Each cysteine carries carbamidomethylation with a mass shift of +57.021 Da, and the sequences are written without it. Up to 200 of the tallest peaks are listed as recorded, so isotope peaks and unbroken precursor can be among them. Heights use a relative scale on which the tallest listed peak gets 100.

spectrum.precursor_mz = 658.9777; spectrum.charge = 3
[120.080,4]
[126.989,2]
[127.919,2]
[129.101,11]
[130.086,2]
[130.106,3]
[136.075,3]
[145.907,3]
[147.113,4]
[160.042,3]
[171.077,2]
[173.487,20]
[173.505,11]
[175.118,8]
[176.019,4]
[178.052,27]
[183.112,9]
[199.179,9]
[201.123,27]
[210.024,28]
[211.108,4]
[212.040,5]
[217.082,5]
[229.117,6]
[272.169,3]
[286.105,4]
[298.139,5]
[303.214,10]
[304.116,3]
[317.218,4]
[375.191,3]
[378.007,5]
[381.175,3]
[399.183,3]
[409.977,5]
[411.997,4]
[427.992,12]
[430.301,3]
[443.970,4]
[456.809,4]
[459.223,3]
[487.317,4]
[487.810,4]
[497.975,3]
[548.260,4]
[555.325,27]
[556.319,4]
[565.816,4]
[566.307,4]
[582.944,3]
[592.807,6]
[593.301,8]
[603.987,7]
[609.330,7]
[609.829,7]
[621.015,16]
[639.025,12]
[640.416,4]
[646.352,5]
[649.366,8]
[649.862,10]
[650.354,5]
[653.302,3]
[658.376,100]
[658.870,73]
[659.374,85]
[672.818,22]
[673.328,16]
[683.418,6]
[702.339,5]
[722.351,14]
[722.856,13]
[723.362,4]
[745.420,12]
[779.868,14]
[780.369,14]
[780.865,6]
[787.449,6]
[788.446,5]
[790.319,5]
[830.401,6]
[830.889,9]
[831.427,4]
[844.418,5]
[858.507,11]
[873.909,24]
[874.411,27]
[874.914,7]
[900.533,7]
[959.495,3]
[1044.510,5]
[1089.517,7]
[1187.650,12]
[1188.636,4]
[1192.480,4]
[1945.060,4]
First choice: EVSTDVCGFCHKPVSPR
Reliability: 99%
Molecular formula: C83H131N25O27S2 | Calculated monoisotopic mass: 1973.9088 Da | Mass error: +1.3 ppm | Intensity explained: 27% | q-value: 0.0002 | Organism: Mus musculus | Observed mass: 1973.911 Da
Peak labels:
- 120.080: Imm-F
- 175.118: y1+
- 201.123: a2+
- 211.108: b2-H2O+
- 229.117: b2+
- 272.169: y2+
- 286.105: int STD-H2O
- 298.139: b3-H2O+
- 304.116: int STD
- 399.183: b4-H2O+
- 555.325: y5+
- 582.944: y15+++
- 592.807: y10++
- 653.302: precursor-NH3+++
- 672.818: y11++
- 683.418: y6+
- 722.351: y12++
- 722.856: y12++ isotope
- 723.362: y12++ 2nd isotope
- 779.868: y13++
- 780.369: y13++ isotope
- 780.865: y13++ 2nd isotope
- 830.401: y14++
- 873.909: y15++
- 874.411: y15++ isotope
- 874.914: y15++ 2nd isotope

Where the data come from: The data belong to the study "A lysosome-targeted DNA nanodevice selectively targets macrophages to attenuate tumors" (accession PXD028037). This one is from Mus musculus. The protease used was trypsin. Instrument: Orbitrap Fusion Lumos (fragmentation by HCD).